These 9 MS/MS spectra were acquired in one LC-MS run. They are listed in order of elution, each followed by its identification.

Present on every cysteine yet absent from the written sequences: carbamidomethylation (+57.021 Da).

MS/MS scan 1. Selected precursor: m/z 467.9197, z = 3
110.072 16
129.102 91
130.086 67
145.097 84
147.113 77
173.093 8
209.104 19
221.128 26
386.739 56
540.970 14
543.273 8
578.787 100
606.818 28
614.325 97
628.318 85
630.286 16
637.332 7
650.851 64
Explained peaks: {"147.113": "y1 +K", "386.739": "y7++", "650.851": "y12++", "173.093": "b2 +TA", "630.286": "b6", "543.273": "b10++", "578.787": "b11++ +A", "628.318": "b12++ +V", "129.102": "y1-H2O", "130.086": "y1-NH3", "606.818": "y11-NH3++", "145.097": "a2"}
Top candidate: TAADRDGLREAVK
Est. probability: 98%
Chemical formula: C57H100N20O21; Cleavages seen: 6 of 12; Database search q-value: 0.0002; Residues the ladder does not order: A3-D6, G7-E10

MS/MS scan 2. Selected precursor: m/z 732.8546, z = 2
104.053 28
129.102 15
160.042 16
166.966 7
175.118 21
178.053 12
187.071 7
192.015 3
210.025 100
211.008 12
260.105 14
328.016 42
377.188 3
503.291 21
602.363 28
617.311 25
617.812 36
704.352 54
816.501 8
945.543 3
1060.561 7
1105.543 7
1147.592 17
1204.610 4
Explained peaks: {"175.118": "y1 +R", "503.291": "y4 +TLN", "602.363": "y5 +V", "816.501": "y7 +TI", "945.543": "y8 +E", "1060.561": "y9 +D", "1147.592": "y10 +S", "704.352": "y12++ +EM", "187.071": "b2 +GE", "104.053": "imm. M"}
Top candidate: GEMSDETIVTLNR
Est. probability: 99%
Chemical formula: C59H101N17O24S; Cleavages seen: 9 of 12; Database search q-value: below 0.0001; Residues the ladder does not order: T7-I8, T10-N12

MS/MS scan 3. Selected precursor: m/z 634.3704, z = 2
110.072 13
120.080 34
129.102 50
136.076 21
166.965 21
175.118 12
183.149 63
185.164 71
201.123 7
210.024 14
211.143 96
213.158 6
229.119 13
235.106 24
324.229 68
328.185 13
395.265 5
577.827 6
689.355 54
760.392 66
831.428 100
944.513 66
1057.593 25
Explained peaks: {"175.118": "y1 +R", "689.355": "y7", "760.392": "y8 +A", "831.428": "y9 +A", "944.513": "y10 +I", "1057.593": "y11 +I", "577.827": "y12++ +P", "211.143": "b2 +LP", "324.229": "b3 +I", "183.149": "a2", "395.265": "PIIA internal"}
Top candidate: LPIIAAGGITEGR
Est. probability: 99%
Chemical formula: C56H98N16O17; Cleavages seen: 7 of 12; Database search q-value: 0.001; Residues the ladder does not order: G7-G12

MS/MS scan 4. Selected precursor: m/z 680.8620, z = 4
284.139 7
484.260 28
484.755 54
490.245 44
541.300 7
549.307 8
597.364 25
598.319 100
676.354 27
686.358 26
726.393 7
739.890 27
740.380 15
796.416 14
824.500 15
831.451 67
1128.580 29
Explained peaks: {"549.307": "y5", "686.358": "y6 +H", "1128.580": "y11", "484.260": "b4", "831.451": "b7 +IYA", "484.755": "b8++ +H", "541.300": "b9++ +L", "598.319": "b10++ +N", "739.890": "b12++ +PW", "796.416": "b13++ +I", "676.354": "prec-NH3++++", "284.139": "PW internal"}
Top candidate: RQQAIYAHLNPWIANGSIHAVTMK as its M+1 isotope
Est. probability: 90%
Chemical formula: C122H191N37O32S; Cleavages seen: 9 of 23; Residues the ladder does not order: R1-A4, I5-A7, P11-W12, A14-I18, A20-K24

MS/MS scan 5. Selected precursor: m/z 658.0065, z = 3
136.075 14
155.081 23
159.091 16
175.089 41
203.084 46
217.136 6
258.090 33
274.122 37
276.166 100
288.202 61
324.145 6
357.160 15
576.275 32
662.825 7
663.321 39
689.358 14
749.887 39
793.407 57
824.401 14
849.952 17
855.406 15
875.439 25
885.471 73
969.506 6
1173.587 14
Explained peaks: {"276.166": "y2 +TR", "576.275": "y5 +NAD", "689.358": "y6 +L", "875.439": "y7 +W", "749.887": "y13++", "793.407": "y14++ +S", "849.952": "y15++ +L", "885.471": "y16++ +A", "203.084": "b2 +AM", "274.122": "b3 +A", "175.089": "a2", "155.081": "PG internal", "159.091": "imm. W"}
Top candidate: AMALSPGRDVVWLNADTR
Est. probability: 90%
Chemical formula: C85H138N26O26S; Cleavages seen: 8 of 17; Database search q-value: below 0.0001; Residues the ladder does not order: A1-M2, P6-V11, N14-D16, T17-R18

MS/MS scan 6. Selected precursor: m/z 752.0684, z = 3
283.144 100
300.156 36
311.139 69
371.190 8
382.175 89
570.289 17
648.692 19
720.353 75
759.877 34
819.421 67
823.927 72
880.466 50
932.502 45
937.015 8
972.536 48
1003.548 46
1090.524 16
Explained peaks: {"1090.524": "y9", "759.877": "y13++", "823.927": "y14++ +K", "880.466": "y15++ +L", "937.015": "y16++ +L", "972.536": "y17++ +A", "648.692": "y17+++", "311.139": "b2 +YF", "382.175": "b3 +A", "283.144": "a2"}
Top candidate: YFALLKVDTINFDRPENAK
Est. probability: 90%
Chemical formula: C104H160N26O30; Cleavages seen: 6 of 18; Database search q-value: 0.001; Residues the ladder does not order: Y1-F2, V7-I10, N11-K19

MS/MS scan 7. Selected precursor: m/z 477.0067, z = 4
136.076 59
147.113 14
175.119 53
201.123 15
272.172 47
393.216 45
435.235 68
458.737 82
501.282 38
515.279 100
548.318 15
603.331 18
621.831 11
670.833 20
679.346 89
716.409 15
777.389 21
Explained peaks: {"175.119": "y1 +R", "272.172": "y2 +P", "435.235": "y3 +Y", "548.318": "y4 +L", "777.389": "y6 +ND", "393.216": "b6++", "458.737": "b7++ +M", "515.279": "b8++ +I", "621.831": "b10++ +VN", "679.346": "b11++ +D", "670.833": "b11-NH3++", "136.076": "imm. Y"}
Top candidate: RRETLEMIVNDLYPR
Est. probability: 99%
Chemical formula: C82H137N25O25S; Cleavages seen: 9 of 14; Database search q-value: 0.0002; Residues the ladder does not order: R1-E6

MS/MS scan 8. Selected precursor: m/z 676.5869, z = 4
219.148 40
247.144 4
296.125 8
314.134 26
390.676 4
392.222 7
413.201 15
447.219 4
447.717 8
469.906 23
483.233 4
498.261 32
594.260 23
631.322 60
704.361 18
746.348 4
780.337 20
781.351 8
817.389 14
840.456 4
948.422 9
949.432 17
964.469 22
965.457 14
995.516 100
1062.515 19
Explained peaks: {"392.222": "y7++", "995.516": "y9 +PD", "498.261": "y9++", "704.361": "y13++", "469.906": "y13+++", "247.144": "b2 +VF", "949.432": "b8", "1062.515": "b9 +L", "219.148": "a2", "296.125": "PSE-H2O internal", "314.134": "PSE internal", "413.201": "PSEV internal"}
Top candidate: VFDDGKWTLFSPSEVPDLHDLTGK
Est. probability: 90%
Chemical formula: C124H183N29O39; Cleavages seen: 6 of 23; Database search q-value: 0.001; Residues the ladder does not order: V1-F2, D3-T8, F10-S11, P12-V15, P16-D17, L18-K24

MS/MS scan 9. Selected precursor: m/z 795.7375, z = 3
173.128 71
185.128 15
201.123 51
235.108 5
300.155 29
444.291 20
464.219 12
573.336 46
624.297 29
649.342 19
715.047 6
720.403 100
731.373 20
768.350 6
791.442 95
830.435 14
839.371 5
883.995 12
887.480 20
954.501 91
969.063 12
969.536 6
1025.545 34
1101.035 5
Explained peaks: {"444.291": "y4", "573.336": "y5 +E", "720.403": "y6 +F", "791.442": "y7 +A", "954.501": "y8 +Y", "1025.545": "y9 +A", "1101.035": "y19++", "185.128": "b2 +LA", "300.155": "b3 +D", "624.297": "b11++", "235.108": "AY internal"}
Top candidate: LADSNQFKVEDLAYAFELVGR
Est. probability: 90%
Chemical formula: C108H165N27O34; Cleavages seen: 9 of 20; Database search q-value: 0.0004; Residues the ladder does not order: L1-A2, S4-D11, L18-R21

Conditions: The sample derives from Pseudomonas putida KT2440. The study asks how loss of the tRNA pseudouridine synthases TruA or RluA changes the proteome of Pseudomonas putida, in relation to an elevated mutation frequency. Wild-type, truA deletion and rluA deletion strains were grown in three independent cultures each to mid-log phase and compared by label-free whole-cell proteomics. Sample details: strain: PaW85 (KT2440 isogenic); material: whole cells; genotype: rluA deletion; medium: M9 glucose + casamino acids; time: mid-log phase. Protein digestion was performed with trypsin. Mass spectrometer used: LTQ Orbitrap XL.